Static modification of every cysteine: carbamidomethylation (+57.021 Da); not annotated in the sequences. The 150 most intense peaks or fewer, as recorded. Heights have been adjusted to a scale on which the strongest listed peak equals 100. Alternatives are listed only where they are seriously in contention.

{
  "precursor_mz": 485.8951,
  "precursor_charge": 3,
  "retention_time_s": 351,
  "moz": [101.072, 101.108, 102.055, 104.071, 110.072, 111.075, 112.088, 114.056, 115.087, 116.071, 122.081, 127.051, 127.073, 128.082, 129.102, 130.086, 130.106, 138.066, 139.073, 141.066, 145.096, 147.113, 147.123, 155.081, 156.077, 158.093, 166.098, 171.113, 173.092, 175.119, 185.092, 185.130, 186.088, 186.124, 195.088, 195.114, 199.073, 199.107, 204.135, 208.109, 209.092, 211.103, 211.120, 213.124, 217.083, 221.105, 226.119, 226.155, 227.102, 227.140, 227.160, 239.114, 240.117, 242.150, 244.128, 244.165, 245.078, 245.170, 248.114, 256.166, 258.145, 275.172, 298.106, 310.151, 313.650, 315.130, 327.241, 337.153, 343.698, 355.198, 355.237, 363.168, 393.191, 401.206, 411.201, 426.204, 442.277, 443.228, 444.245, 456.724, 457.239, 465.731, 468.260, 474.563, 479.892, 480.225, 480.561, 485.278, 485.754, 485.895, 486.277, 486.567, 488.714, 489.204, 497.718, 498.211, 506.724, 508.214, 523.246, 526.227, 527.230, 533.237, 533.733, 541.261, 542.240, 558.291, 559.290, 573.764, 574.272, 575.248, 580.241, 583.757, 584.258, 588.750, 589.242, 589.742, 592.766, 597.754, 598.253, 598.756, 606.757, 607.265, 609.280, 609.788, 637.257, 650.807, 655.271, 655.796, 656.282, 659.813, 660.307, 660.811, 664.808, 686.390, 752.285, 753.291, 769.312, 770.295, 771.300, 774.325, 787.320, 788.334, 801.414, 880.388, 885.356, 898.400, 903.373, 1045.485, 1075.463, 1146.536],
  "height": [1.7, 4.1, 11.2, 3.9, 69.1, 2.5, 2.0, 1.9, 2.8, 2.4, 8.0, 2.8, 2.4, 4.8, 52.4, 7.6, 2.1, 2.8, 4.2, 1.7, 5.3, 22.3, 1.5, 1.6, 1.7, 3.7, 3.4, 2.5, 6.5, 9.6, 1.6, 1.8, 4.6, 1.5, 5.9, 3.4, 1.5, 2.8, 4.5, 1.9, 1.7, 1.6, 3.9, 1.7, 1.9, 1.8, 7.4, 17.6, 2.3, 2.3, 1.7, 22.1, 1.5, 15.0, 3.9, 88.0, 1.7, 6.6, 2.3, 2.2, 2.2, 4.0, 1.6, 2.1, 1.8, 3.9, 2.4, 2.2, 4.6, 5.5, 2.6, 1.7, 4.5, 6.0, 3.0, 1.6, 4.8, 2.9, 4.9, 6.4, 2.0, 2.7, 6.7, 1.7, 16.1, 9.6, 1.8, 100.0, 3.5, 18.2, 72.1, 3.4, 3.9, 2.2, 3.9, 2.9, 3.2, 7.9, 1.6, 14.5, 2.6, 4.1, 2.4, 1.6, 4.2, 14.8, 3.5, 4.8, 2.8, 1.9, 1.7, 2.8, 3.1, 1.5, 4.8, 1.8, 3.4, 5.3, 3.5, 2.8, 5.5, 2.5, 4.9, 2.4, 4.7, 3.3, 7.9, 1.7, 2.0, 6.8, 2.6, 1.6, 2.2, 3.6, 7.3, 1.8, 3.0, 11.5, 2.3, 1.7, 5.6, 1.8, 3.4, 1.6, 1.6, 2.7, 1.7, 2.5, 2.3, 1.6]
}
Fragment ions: 147.113 is y(1) +K; 244.165 is y(2) +P; 444.245 is y(4) +AE; 558.291 is y(5) +N; 686.390 is y(6) +K; 343.698 is y(6)^2; 801.414 is y(7) +D; 401.206 is y(7)^2; 465.731 is y(8)^2 +E; 1045.485 is y(9) +D; 523.246 is y(9)^2; 1146.536 is y(10) +T; 573.764 is y(10)^2; 609.280 is y(11)^2 +A; 659.813 is y(12)^2 +T; 239.114 is b(2) +HT; 310.151 is b(3) +A; 411.201 is b(4) +T; 526.227 is b(5) +D; 655.271 is b(6) +E; 770.295 is b(7) +D; 898.400 is b(8) +K; 506.724 is b(9)^2 +N; 542.240 is b(10)^2 +A; 606.757 is b(11)^2 +E; 129.102 is y(1)-H2O; 130.086 is y(1)-NH3; 226.155 is y(2)-H2O; 227.140 is y(2)-NH3; 355.198 is y(3)-H2O; 541.261 is y(5)-NH3; 456.724 is y(8)-H2O^2; 650.807 is y(12)-H2O^2; 221.105 is b(2)-H2O; 393.191 is b(4)-H2O; 508.214 is b(5)-H2O; 637.257 is b(6)-H2O; 752.285 is b(7)-H2O; 880.388 is b(8)-H2O; 497.718 is b(9)-H2O^2; 498.211 is b(9)-NH3^2; 533.237 is b(10)-H2O^2; 597.754 is b(11)-H2O^2; 211.120 is a(2); 479.892 is parent-H2O^3; 485.895 is parent^3; 145.096 is int. TA-CO; 155.081 is int. TA-H2O; 158.093 is int. NA-CO; 173.092 is int. TA; 186.088 is int. NA; 199.073 is int. TD-H2O; 199.107 is int. EP-CO; 209.092 is int. EP-H2O; 217.083 is int. TD; 227.102 is int. EP; 244.128 is int. DK; 245.078 is int. DE; 315.130 is int. NAE; 443.228 is int. KNAE; 101.108 is Imm-K; 102.055 is Imm-E; 110.072 is Imm-H; 111.075 is Imm-H iso1; 130.106 is y(1)-H2O iso1; 227.160 is y(2)-H2O iso1; 240.117 is b(2) iso1; 245.170 is y(2) iso1; 480.225 is parent-H2O^3 iso1; 480.561 is parent-H2O^3 iso2; 527.230 is b(5) iso1; 559.290 is y(5) iso1; 598.253 is b(11)-H2O^2 iso1; 598.756 is b(11)-H2O^2 iso2; 753.291 is b(7)-H2O iso1; 771.300 is b(7) iso1
Interpretation: HTATDEDKNAEPK (prob. 99%)
Formula: C59H94N18O25
Theoretical neutral mass: 1454.6638 Da
Mass error: -0.2 ppm
Cleavages seen: 12 of 12

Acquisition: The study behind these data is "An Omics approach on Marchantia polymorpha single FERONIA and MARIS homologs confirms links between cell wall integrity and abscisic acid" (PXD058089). The material is from Marchantia polymorpha. Sample details: run type: fraction series; material: thallus with rhizoids; pooled conditions: Tak-1, Tak-2, Mpfer-1, Mpmri-1; extract: strong cation exchange fractionation; fraction: SCX fraction 6. For digestion, trypsin was used. Mass spectrometer: Q Exactive Plus. Fragmentation method: HCD.